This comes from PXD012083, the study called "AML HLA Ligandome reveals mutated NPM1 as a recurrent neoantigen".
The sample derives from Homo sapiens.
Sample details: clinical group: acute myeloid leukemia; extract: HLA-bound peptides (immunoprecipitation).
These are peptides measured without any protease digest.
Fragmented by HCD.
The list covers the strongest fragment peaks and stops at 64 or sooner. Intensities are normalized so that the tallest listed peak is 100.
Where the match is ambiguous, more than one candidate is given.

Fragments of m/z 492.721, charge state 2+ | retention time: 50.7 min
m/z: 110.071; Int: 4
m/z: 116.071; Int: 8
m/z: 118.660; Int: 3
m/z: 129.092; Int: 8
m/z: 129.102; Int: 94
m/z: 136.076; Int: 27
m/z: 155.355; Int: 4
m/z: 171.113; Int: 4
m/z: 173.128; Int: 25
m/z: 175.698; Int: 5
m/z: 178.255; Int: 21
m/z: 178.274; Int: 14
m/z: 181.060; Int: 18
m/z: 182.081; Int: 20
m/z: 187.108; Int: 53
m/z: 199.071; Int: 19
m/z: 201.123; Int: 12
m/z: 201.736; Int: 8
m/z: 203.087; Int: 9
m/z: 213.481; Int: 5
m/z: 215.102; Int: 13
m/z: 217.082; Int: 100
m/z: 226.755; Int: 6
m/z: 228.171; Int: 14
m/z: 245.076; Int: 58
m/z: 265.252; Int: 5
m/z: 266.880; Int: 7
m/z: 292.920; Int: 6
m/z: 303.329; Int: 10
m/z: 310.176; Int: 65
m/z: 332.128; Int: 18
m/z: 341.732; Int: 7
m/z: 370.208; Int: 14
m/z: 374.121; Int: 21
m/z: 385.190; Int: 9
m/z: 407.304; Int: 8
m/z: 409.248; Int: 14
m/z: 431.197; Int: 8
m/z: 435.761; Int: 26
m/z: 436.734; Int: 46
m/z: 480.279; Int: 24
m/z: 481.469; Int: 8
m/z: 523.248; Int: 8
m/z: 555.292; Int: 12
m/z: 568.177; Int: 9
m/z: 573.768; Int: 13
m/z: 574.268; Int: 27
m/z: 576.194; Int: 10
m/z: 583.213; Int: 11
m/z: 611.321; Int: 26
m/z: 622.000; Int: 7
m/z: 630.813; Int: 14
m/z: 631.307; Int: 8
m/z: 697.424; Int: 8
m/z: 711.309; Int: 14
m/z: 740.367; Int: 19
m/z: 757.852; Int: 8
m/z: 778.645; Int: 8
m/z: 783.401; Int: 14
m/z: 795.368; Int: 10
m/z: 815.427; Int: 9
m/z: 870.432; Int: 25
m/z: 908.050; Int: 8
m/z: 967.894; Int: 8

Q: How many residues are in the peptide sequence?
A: It has 8 residues.

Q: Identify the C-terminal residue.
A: Tyrosine, Y.

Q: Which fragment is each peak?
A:
182.081,y1 +Y
310.176,y2 +K
409.248,y3 +V
480.279,y4 +A
611.321,y5 +M
740.367,y6 +E
245.076,b2 +DE
374.121,b3 +E
576.194,b5 +MA
217.082,a2
332.128,int EMA
431.197,int EMAV
136.076,immonium Y

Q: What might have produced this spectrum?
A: DEEMAVKY, very strong, 99%

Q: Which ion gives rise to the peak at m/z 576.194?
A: Ion b5 is the peak at m/z 576.194: the first 5 residues (DEEMA), charge 1+.

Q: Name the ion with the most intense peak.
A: Ion a2 is the peak at m/z 217.082: the first 2 residues (DE), charge 1+, minus CO.